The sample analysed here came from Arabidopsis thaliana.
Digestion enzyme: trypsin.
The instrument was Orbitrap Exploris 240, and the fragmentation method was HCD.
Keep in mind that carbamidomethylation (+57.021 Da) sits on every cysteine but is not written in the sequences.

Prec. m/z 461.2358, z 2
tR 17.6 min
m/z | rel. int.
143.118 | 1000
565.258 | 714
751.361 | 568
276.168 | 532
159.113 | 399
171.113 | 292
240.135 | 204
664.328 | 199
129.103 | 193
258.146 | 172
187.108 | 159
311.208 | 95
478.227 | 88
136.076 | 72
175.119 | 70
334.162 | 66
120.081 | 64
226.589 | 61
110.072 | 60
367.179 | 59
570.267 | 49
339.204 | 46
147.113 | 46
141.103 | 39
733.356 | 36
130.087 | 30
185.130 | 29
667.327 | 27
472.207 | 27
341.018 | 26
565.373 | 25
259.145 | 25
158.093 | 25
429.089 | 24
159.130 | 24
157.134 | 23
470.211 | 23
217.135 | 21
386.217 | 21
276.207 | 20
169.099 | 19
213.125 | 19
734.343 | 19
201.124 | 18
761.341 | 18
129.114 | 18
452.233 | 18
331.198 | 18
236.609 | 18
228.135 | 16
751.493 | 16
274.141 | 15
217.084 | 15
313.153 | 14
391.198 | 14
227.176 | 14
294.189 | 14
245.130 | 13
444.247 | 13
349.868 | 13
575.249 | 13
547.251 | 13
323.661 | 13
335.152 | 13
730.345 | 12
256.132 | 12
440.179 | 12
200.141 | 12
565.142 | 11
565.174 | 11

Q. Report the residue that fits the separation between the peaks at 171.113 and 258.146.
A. The gap comes to 87.033. The residue that fits is serine (S), residue mass 87.032.

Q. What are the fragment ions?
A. imm. R 129.114 | a2+ 143.118 | y1-NH3+ 158.093 | int. SV-CO 159.113 | int. SV-H2O 169.099 | b2+ 171.113 | y1+ 175.119 | int. SV 187.108 | int. LS 201.124 | int. DT 217.084 | b3-H2O+ 240.135 | int. SVS-H2O 256.132 | b3+ 258.146 | int. SVS 274.141 | y2+ 276.168 | y6-H2O++ 323.661 | b4-H2O+ 339.204 | y7-H2O++ 367.179 | y3+ 391.198 | b5+ 444.247 | prec-H2O++ 452.233 | y4+ 478.227 | y5-H2O+ 547.251 | y5+ 565.258 | y6+ 664.328 | y7-H2O+ 733.356 | y7+ 751.361

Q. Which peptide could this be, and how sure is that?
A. GLSVSSDTR (secure)

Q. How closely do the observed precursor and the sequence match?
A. Theoretical m/z = 461.2354, thus error = +0.8 ppm.

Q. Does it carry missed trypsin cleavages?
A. None.

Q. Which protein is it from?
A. Probable plastid-lipid-associated protein 1, chloroplastic (PAP1, O81439), residues 108 to 116.